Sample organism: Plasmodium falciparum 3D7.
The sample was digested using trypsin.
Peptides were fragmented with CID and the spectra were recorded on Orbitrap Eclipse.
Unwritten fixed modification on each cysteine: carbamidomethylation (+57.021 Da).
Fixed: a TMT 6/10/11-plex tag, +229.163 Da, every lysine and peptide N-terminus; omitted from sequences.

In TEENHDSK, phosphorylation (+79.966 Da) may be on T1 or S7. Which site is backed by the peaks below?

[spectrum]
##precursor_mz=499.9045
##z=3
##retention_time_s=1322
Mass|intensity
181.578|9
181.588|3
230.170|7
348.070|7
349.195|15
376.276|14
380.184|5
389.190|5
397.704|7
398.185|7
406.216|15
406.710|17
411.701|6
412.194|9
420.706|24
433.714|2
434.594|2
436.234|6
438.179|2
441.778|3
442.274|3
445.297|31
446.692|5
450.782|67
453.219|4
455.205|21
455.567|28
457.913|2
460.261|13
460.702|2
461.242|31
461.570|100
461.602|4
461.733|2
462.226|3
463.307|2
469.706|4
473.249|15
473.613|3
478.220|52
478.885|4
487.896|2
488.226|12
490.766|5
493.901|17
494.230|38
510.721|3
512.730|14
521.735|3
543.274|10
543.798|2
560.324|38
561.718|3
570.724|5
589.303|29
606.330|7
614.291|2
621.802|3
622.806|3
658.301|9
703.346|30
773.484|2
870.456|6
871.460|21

With the modification on S7 there is a fit to b6^2+ at 478.220, b3 at 589.303 and b4 at 703.346; with it on T1 there is not. The modification is located at S7, i.e. TEENHDS(+79.97)K.

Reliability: very high
What each peak is: {"478.22": "b6^2+", "560.32": "y3-98", "494.23": "prec-17^3+", "445.30": "y2-98", "703.35": "b4", "589.30": "b3", "420.71": "b5^2+", "455.21": "y5^2+", "493.90": "prec-18^3+", "349.20": "y4-98^2+", "406.22": "y5-98^2+", "376.28": "y1", "512.73": "b7-98^2+", "460.26": "b2", "543.27": "y2", "658.30": "y3", "412.19": "b5-17^2+", "230.17": "cleaved tag", "398.19": "y4^2+", "411.70": "b5-18^2+", "446.69": "y5-17^2+", "469.71": "b6-17^2+", "561.72": "b7^2+", "510.72": "y6-18^2+"}